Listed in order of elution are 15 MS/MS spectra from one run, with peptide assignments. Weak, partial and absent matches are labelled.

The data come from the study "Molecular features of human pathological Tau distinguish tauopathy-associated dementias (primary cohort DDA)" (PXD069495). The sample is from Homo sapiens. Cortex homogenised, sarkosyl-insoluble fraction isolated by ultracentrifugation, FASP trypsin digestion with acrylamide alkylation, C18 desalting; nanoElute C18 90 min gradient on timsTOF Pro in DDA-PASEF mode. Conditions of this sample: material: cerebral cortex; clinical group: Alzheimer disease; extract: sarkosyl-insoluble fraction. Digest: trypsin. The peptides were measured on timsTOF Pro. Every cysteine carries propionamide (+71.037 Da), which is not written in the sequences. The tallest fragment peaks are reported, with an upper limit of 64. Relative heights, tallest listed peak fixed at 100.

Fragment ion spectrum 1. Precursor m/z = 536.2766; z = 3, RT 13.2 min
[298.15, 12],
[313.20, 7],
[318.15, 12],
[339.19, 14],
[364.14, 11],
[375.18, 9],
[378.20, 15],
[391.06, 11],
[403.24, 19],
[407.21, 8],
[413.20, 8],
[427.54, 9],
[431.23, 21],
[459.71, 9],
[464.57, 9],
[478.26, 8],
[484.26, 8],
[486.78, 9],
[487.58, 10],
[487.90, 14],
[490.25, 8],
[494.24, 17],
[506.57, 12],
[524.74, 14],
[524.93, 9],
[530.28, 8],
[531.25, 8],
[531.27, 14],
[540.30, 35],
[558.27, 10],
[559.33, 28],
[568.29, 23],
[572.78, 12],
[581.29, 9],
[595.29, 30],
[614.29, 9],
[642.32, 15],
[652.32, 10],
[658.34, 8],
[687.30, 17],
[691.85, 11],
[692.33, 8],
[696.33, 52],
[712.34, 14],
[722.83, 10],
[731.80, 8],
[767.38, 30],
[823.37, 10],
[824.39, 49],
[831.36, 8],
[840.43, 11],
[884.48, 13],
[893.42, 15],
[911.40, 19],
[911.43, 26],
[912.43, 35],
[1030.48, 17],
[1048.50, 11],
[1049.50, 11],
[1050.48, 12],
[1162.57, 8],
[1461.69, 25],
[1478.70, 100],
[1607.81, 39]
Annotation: 407.21 y(3) +TMR | 494.24 y(4) +S | 595.29 y(5) +T | 298.15 y(5)++ | 696.33 y(6) +T | 767.38 y(7) +A | 824.39 y(8) +G | 911.43 y(9) +S | 1048.50 y(10) +H | 524.74 y(10)++ | 581.29 y(11)++ +I | 1478.70 y(14) +PGY | 559.33 b(5) | 840.43 b(8) +HSG | 375.18 y(7)-H2O++ | 893.42 y(9)-H2O | 1030.48 y(10)-H2O | 572.78 y(11)-NH3++ | 1461.69 y(14)-NH3 | 642.32 b(13)-H2O++ | 431.23 internal PGYI | 568.29 internal PGYIH | 1049.50 y(10) M+1
Putative peptide: KPGYIHSGATTSTMR
ID confidence: 99%

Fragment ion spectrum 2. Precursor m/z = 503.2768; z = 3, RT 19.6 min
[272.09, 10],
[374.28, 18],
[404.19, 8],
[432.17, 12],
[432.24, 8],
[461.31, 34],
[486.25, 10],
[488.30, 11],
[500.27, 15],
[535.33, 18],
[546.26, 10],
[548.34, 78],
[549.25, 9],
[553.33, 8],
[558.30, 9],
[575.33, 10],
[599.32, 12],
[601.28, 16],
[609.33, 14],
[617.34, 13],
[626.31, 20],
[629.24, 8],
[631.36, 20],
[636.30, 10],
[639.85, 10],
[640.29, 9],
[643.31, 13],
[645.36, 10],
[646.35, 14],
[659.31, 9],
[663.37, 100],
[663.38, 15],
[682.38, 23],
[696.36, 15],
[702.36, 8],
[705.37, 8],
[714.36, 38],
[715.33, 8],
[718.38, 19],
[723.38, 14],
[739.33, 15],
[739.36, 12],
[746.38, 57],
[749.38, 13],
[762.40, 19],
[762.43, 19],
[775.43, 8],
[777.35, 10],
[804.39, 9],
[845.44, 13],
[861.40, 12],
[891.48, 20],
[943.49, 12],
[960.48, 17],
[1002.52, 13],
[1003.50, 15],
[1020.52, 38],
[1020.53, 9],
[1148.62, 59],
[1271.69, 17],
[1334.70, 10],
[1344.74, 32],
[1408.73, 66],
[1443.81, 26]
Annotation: 374.28 y(3) +VKK | 461.31 y(4) +S | 548.34 y(5) +S | 663.37 y(6) +D | 762.43 y(7) +V | 891.48 y(8) +E | 1020.52 y(9) +E | 1148.62 y(10) +K | 631.36 y(11)++ +I | 1408.73 y(12) +M(+15.99) | 488.30 b(4) | 617.34 b(5) +E | 746.38 b(6) +E | 845.44 b(7) +V | 960.48 b(8) +D | 645.36 y(6)-H2O | 1002.52 y(9)-H2O | 1003.50 y(9)-NH3 | 1344.74 y(12)-CH4SO | 696.36 y(12)-NH3++ | 553.33 b(5)-CH4SO | 599.32 b(5)-H2O | 682.38 b(6)-CH4SO | 718.38 a(6) | 500.27 internal IKEE
Putative peptide: VM(+15.99)IKEEVDSSVKK
ID confidence: 99%

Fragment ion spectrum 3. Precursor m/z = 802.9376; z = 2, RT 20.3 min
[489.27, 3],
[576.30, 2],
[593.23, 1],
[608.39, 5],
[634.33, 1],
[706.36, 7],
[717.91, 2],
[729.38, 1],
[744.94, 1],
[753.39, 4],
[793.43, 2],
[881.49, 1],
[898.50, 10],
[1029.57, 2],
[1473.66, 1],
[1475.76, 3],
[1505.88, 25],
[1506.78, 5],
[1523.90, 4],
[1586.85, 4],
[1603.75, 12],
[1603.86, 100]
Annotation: no ion series assigned
Putative peptide: none found

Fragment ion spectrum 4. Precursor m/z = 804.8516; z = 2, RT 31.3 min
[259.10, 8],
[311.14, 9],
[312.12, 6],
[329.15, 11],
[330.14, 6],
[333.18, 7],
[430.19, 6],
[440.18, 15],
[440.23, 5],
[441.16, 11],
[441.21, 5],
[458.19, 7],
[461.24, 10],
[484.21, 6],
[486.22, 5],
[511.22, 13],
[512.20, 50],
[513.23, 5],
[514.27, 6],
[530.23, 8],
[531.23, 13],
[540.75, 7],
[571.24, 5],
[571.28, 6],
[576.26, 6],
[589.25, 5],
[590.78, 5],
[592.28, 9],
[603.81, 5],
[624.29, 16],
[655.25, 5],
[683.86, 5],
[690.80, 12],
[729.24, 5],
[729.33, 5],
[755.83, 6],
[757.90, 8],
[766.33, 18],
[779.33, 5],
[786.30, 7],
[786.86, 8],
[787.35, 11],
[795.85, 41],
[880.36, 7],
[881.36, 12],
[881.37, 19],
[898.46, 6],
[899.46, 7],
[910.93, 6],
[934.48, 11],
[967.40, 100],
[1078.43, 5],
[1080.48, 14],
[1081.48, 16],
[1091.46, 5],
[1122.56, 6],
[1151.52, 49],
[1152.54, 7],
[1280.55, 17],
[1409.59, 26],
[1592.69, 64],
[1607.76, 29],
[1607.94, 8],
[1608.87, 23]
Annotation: 333.18 y(3) +ADK | 461.24 y(4) +Q | 592.28 y(5) +M | 766.33 y(6) +C | 880.36 y(7) +N | 967.40 y(8) +S | 484.21 y(8)++ | 1080.48 y(9) +L | 540.75 y(9)++ | 1151.52 y(10) +A | 576.26 y(10)++ | 1280.55 y(11) +E | 1409.59 y(12) +E | 329.15 b(3) +QAE | 458.19 b(4) +E | 729.33 b(7) +ALS | 311.14 b(3)-H2O | 312.12 b(3)-NH3 | 440.18 b(4)-H2O | 441.16 b(4)-NH3 | 511.22 b(5)-H2O | 512.20 b(5)-NH3 | 624.29 b(6)-H2O | 430.19 a(4) | 795.85 precursor-H2O++ | 1081.48 y(9) M+1
Putative peptide: QAEEALSNCMQADK
ID confidence: 99%

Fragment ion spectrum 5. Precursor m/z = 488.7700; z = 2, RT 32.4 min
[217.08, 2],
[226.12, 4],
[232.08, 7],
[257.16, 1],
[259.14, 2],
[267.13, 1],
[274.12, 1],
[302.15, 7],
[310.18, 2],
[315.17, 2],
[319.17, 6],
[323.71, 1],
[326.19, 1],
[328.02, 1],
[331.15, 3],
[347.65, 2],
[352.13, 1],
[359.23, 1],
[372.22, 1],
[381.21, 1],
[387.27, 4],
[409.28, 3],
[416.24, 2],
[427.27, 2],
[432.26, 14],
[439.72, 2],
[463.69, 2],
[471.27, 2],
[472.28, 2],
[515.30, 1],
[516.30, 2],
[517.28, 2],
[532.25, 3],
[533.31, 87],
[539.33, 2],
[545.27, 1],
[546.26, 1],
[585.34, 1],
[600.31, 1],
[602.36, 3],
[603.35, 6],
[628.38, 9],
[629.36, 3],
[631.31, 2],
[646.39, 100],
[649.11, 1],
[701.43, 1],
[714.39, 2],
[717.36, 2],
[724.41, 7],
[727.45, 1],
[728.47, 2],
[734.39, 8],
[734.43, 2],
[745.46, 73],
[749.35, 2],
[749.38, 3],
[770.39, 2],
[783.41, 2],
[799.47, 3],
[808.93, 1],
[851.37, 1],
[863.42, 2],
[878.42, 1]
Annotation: 319.17 y(3) +SGR | 432.26 y(4) +I | 533.31 y(5) +T | 646.39 y(6) +I | 745.46 y(7) +V | 232.08 b(2) +GC | 331.15 b(3) +V | 545.27 b(5) +IT | 302.15 y(3)-NH3 | 515.30 y(5)-H2O | 628.38 y(6)-H2O | 629.36 y(6)-NH3 | 727.45 y(7)-H2O | 517.28 a(5) | 274.12 internal CV
Putative peptide: GCVITISGR
ID confidence: 99%

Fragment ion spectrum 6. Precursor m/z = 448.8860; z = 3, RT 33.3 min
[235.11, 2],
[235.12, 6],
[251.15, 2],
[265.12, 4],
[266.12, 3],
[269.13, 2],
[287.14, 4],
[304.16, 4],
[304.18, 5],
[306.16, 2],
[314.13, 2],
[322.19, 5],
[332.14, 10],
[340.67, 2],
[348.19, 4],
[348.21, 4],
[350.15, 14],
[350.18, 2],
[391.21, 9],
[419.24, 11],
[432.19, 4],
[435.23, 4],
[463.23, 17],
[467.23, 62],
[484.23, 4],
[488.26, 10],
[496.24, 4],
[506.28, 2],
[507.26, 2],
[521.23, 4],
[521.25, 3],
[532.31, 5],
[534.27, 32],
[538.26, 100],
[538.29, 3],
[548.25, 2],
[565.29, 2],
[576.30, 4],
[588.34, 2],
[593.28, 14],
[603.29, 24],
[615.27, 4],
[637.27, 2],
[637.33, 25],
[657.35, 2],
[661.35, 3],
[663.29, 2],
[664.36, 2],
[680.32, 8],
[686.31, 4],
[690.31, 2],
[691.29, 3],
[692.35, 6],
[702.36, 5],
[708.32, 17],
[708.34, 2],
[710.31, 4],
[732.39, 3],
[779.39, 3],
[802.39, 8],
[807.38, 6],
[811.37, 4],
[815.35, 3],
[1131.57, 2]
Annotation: 304.16 y(2) +ER | 467.23 y(3) +Y | 538.26 y(4) +A | 637.33 y(5) +V | 811.37 y(6) +C | 350.15 b(3) +DPH | 463.23 b(4) +L | 534.27 b(5) +A | 708.32 b(6) +C | 807.38 b(7) +V | 521.25 b(9)++ +AY | 287.14 y(2)-NH3 | 521.23 y(4)-NH3 | 332.14 b(3)-H2O | 690.31 b(6)-H2O | 435.23 a(4) | 680.32 a(6) | 779.39 a(7) | 235.11 internal AY | 235.12 internal PH | 251.15 internal HL | 322.19 internal HLA | 348.21 internal PHL | 419.24 internal PHLA | 496.24 internal HLAC | 593.28 internal PHLAC | 692.35 internal PHLACV
Putative peptide: DPHLACVAYER
ID confidence: 99%

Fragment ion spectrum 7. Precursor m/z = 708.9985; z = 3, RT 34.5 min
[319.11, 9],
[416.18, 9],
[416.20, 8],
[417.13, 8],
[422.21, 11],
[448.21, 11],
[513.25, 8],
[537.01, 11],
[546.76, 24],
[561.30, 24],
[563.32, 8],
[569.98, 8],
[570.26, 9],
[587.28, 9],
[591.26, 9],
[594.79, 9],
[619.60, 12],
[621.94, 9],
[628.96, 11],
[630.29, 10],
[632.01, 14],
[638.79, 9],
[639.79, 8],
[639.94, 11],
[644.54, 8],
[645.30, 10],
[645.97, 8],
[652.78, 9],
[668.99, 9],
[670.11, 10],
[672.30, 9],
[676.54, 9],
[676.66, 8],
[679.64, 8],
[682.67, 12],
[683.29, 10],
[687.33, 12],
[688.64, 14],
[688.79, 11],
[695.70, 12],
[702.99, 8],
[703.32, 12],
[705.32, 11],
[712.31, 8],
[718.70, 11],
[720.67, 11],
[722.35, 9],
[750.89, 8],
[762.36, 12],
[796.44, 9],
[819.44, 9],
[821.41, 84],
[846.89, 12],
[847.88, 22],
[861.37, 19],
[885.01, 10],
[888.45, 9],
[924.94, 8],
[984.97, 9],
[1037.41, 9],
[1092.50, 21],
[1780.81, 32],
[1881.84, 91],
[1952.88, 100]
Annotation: 448.21 y(4) | 561.30 y(5) +I | 821.41 y(7) +PY | 1092.50 y(9) +PC | 546.76 y(9)++ | 1780.81 y(14) | 1881.84 y(15) +T | 1952.88 y(16) +A | 762.36 b(7) | 652.78 b(11)++ | 702.99 precursor-H2O+++ | 703.32 precursor-NH3+++ | 645.30 internal PCPYI
Putative peptide: ATATSCRPCPCPYIDASR
ID confidence: 90%

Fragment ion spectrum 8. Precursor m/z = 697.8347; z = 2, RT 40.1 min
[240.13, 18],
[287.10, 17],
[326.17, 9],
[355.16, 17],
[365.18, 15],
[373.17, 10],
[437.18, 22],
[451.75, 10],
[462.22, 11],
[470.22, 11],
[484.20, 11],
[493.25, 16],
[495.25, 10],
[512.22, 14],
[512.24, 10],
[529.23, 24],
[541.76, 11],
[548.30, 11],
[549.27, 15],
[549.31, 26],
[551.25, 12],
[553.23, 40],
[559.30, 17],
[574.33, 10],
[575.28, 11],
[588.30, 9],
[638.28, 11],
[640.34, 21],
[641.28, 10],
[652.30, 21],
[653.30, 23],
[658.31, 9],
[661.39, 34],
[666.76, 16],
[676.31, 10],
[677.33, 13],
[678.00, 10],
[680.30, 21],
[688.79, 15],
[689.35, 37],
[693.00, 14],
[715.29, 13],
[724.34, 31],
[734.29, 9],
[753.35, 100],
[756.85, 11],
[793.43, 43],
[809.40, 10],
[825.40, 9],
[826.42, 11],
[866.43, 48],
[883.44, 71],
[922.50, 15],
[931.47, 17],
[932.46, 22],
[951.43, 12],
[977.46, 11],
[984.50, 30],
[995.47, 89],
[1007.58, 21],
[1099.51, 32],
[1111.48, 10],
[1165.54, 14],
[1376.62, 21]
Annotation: 553.23 y(5) | 652.30 y(6) +V | 753.35 y(7) +T | 866.43 y(8) +I | 995.47 y(9) +E | 287.10 b(3) +DGN | 529.23 b(5) +IE | 588.30 y(6)-CH4SO | 689.35 y(7)-CH4SO | 931.47 y(9)-CH4SO | 977.46 y(9)-H2O | 825.40 b(8)-NH3
Putative peptide: DGNIEITVGSDM(+15.99)K
ID confidence: 99%

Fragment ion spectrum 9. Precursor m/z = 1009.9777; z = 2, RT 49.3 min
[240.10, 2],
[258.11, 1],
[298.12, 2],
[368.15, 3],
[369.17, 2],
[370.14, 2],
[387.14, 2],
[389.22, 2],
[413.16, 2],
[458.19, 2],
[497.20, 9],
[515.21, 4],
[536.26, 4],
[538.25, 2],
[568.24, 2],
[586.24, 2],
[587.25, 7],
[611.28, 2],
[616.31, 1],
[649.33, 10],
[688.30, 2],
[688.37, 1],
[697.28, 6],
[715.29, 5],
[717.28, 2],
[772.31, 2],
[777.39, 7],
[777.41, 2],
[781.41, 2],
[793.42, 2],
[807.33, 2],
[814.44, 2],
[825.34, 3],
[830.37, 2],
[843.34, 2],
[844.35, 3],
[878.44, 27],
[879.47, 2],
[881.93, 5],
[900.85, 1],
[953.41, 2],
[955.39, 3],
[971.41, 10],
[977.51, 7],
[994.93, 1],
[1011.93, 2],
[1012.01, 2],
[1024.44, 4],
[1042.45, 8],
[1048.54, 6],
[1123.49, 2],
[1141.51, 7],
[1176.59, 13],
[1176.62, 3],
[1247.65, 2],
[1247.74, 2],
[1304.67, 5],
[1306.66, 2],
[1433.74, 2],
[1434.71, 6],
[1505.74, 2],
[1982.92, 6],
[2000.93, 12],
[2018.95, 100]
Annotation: 389.22 y(3) +VDR | 536.26 y(4) +M(+15.99) | 649.33 y(5) +L | 777.39 y(6) +Q | 878.44 y(7) +T | 977.51 y(8) +V | 1048.54 y(9) +A | 1176.59 y(10) +Q | 1247.65 y(11) +A | 1304.67 y(12) +G | 258.11 b(2) +EQ | 515.21 b(5) +AGE | 586.24 b(6) +A | 715.29 b(7) +E | 772.31 b(8) +G | 843.34 b(9) +A | 971.41 b(10) +Q | 1042.45 b(11) +A | 1141.51 b(12) +V | 814.44 y(7)-CH4SO | 240.10 b(2)-H2O | 368.15 b(4)-H2O | 497.20 b(5)-H2O | 568.24 b(6)-H2O | 697.28 b(7)-H2O | 825.34 b(9)-H2O | 953.41 b(10)-H2O | 1024.44 b(11)-H2O | 1123.49 b(12)-H2O | 2018.95 precursor
Putative peptide: EQAGEAEGAQAVTQLM(+15.99)VDR
ID confidence: 99%

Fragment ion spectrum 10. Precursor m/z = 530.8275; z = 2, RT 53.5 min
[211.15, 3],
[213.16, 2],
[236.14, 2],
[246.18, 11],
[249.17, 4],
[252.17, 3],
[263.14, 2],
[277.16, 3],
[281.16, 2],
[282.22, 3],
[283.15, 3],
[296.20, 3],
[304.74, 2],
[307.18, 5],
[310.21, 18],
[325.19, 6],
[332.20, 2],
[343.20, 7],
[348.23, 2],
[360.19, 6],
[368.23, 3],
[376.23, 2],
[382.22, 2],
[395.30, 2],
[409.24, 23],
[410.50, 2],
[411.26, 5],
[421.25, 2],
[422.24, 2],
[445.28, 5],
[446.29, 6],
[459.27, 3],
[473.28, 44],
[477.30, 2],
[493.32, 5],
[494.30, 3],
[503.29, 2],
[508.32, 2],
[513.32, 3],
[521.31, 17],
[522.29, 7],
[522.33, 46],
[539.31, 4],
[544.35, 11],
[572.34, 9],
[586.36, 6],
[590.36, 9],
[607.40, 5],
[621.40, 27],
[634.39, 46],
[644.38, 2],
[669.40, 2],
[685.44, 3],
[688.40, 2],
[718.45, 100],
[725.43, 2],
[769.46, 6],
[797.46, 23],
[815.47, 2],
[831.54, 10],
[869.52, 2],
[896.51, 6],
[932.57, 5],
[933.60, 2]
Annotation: 246.18 y(2) +VK | 409.24 y(3) +Y | 522.33 y(4) +I | 621.40 y(5) +V | 718.45 y(6) +P | 831.54 y(7) +L | 932.57 y(8) +T | 343.20 b(3) +QTL | 539.31 b(5) +PV | 815.47 b(7) +IY | 325.19 b(3)-H2O | 422.24 b(4)-H2O | 521.31 b(5)-H2O | 522.29 b(5)-NH3 | 634.39 b(6)-H2O | 797.46 b(7)-H2O | 896.51 b(8)-H2O | 263.14 internal YV | 310.21 internal LPV | 411.26 internal TLPV | 473.28 internal PVIY | 572.34 internal PVIYV
Putative peptide: QTLPVIYVK
ID confidence: 99%

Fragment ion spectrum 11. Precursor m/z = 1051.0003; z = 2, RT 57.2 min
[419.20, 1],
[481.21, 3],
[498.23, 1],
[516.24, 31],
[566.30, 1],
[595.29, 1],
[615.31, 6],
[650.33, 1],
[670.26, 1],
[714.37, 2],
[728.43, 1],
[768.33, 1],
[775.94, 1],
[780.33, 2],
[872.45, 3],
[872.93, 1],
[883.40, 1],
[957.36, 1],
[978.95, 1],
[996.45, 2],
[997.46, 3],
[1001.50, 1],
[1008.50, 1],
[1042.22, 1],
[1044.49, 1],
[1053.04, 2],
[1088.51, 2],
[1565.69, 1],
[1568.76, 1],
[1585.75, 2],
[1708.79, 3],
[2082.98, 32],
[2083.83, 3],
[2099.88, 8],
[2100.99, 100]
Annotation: 516.24 y(4) | 615.31 y(5) +V | 714.37 y(6) +V | 872.45 y(8) +GT | 1001.50 y(9) +E | 1088.51 y(10) +S | 498.23 b(6) | 1585.75 b(16) | 481.21 b(6)-NH3 | 768.33 b(8)-NH3 | 996.45 b(10)-NH3 | 2100.99 precursor
Putative peptide: QPSGAGLCDISEGTVVPEDR
ID confidence: 90%

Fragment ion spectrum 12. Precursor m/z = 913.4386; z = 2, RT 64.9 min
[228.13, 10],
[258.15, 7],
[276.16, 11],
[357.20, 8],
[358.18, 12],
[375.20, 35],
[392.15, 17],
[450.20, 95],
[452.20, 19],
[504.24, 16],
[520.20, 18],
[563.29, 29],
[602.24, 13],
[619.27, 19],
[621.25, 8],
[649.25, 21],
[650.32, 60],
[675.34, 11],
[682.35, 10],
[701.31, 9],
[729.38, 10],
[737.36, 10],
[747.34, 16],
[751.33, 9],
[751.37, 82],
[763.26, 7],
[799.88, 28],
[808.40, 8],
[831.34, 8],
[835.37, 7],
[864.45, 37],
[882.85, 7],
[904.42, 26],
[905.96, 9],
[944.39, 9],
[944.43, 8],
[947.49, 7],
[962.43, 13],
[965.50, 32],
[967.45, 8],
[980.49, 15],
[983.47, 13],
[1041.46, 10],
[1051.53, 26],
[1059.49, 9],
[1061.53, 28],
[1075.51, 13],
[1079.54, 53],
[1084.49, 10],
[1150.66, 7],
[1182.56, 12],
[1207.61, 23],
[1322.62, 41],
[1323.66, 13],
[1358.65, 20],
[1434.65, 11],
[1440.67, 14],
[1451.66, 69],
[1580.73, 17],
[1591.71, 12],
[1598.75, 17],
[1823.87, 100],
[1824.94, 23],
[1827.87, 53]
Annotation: 276.16 y(2) +EK | 450.20 y(3) +C | 563.29 y(4) +I | 650.32 y(5) +S | 751.37 y(6) +T | 864.45 y(7) +L | 965.50 y(8) +T | 1079.54 y(9) +N | 1207.61 y(10) +Q | 1322.62 y(11) +D | 1451.66 y(12) +E | 1598.75 y(13) +F | 799.88 y(13)++ | 228.13 b(2) +NL | 375.20 b(3) +F | 504.24 b(4) +E | 619.27 b(5) +D | 747.34 b(6) +Q | 962.43 b(8) +NT | 1075.51 b(9) +L | 947.49 y(8)-H2O | 1061.53 y(9)-H2O | 1434.65 y(12)-NH3 | 1580.73 y(13)-H2O | 357.20 b(3)-H2O | 358.18 b(3)-NH3 | 602.24 b(5)-NH3 | 1358.65 b(12)-H2O | 904.42 precursor-H2O++ | 392.15 internal FED
Putative peptide: NLFEDQNTLTSICEK
ID confidence: 99%

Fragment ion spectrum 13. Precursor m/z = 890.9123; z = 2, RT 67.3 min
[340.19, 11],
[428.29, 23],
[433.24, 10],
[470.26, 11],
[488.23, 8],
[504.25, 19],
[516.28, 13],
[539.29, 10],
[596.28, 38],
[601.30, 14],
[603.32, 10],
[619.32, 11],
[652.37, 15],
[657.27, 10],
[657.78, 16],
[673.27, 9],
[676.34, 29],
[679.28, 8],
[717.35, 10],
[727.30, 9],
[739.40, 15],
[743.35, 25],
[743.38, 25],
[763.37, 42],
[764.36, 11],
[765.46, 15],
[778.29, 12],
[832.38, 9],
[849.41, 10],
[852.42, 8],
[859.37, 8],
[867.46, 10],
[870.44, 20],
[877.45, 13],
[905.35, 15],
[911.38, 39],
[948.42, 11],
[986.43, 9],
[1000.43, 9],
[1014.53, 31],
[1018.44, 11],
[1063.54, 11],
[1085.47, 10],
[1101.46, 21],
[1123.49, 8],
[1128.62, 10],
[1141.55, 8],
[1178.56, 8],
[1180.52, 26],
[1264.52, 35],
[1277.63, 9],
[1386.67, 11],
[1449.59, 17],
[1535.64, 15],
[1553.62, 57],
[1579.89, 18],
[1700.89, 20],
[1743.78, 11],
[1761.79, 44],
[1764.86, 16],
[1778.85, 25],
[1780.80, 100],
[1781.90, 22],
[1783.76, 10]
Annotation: 727.30 y(6) | 911.38 y(8) +PS | 1180.52 y(11) +PAT | 470.26 b(4) | 601.30 b(5) +M | 870.44 b(8) +PAT | 1141.55 b(11) +PSS | 852.42 b(8)-H2O
Putative peptide: ILDQMPATPSSPM(+15.99)YVD
ID confidence: 90%

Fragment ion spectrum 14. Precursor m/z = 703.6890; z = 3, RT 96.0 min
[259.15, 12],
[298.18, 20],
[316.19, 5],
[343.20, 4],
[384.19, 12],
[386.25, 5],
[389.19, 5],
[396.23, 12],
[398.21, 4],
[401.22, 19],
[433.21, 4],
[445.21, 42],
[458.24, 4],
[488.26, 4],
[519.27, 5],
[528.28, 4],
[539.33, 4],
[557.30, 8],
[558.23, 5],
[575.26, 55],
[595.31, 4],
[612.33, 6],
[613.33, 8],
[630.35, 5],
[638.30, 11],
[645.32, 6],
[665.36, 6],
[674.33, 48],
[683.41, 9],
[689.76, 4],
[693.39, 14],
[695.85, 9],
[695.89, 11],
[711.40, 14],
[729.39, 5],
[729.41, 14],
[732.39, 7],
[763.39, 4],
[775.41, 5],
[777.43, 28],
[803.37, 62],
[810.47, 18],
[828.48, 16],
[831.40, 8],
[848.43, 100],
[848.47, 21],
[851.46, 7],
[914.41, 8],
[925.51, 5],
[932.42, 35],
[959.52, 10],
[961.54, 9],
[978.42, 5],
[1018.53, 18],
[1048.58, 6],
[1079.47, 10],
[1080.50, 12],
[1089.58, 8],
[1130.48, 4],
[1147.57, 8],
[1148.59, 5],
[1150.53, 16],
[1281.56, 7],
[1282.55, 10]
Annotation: 401.22 y(3) +PER | 575.26 y(4) +C | 674.33 y(5) +V | 803.37 y(6) +E | 932.42 y(7) +E | 1079.47 y(8) +F | 1150.53 y(9) +A | 1281.56 y(10) +M | 630.35 b(7) | 729.41 b(8) +V | 828.48 b(9) +V | 959.52 b(10) +M | 384.19 y(3)-NH3 | 558.23 y(4)-NH3 | 914.41 y(7)-H2O | 298.18 b(3)-H2O | 612.33 b(7)-H2O | 711.40 b(8)-H2O | 810.47 b(9)-H2O | 343.20 internal GSVV | 1282.55 y(10) M+1
Putative peptide: TTLVAGSVVMAFEEVCPER
ID confidence: 99%

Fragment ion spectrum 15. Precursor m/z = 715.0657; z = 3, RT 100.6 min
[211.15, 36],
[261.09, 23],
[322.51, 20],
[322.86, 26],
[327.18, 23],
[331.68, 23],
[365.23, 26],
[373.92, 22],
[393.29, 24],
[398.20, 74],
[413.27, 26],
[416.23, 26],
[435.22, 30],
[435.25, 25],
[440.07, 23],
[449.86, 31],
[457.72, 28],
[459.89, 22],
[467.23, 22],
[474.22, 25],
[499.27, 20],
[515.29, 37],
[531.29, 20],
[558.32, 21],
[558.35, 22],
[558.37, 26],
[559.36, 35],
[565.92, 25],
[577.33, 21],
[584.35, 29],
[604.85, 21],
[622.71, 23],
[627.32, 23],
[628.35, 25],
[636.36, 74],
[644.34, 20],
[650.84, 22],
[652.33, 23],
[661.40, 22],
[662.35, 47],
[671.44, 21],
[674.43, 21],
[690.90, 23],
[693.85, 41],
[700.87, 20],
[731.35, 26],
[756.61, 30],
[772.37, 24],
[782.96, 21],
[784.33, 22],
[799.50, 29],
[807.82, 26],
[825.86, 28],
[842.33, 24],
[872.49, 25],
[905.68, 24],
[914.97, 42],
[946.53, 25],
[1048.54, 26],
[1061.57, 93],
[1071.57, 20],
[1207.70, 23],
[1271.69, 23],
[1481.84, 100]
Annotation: 558.35 y(6) | 799.50 y(8) +LQ | 946.53 y(9) +M(+15.99) | 1061.57 y(10) +D | 531.29 y(10)++ | 1271.69 y(12) +PI | 636.36 y(12)++ | 1481.84 y(14) +PL | 515.29 b(5) | 662.35 b(6) +F | 872.49 b(8) +PL | 1207.70 y(12)-CH4SO | 398.20 b(4)-H2O | 644.34 b(6)-H2O
Putative peptide: NSTIVFPLPIDM(+15.99)LQGIIGAK
ID confidence: 90%